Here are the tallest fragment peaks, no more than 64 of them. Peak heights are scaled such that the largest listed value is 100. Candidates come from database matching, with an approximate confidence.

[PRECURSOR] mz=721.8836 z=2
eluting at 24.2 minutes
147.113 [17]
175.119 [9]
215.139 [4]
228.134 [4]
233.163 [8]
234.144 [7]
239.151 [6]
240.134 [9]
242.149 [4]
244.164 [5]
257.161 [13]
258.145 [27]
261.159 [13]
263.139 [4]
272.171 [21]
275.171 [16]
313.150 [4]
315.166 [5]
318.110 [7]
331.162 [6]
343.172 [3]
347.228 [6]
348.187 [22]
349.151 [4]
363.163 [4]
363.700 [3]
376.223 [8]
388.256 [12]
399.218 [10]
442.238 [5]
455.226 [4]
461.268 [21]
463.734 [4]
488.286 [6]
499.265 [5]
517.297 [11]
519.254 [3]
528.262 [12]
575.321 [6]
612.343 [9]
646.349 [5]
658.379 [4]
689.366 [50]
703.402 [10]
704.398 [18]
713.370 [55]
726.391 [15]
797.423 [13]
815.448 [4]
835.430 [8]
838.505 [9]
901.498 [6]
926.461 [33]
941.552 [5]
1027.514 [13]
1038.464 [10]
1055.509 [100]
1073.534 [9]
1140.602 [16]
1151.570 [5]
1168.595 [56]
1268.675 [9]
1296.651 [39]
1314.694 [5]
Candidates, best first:
1. RGEVGLNAEEIQK, confident
Formula: C60H103N19O22
Calculated monoisotopic mass: 1441.7525 Da
Explained intensity: 61%
Backbone bonds with an ion: 10 of 12
Interpreted peaks: y1 147.113, LN internal 228.134, IQ internal 242.149, y2-18 257.161, y2-17 258.145, y2 275.171, b3 343.172, b7^2+ 363.700, y3 388.256, b8^2+ 399.218, b4 442.238, b9-17^2+ 455.226, b9^2+ 463.734, b5 499.265, y4 517.297, b10-18^2+ 519.254, b10^2+ 528.262, b6 612.343, y5 646.349, precursor-17^2+ 713.370, b7 726.391, b8 797.423, b9 926.461, a10 1027.514, b10 1055.509, a11 1140.602, b11-17 1151.570, b11 1168.595, b12 1296.651

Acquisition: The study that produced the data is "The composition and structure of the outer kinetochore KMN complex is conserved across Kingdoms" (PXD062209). Derived from Arabidopsis thaliana. Conditions of this sample: material: cell suspension culture; extract: GSrhino affinity purification, on-bead digest. The protein sample was treated with trypsin for digestion. Acquisition was done on Q Exactive.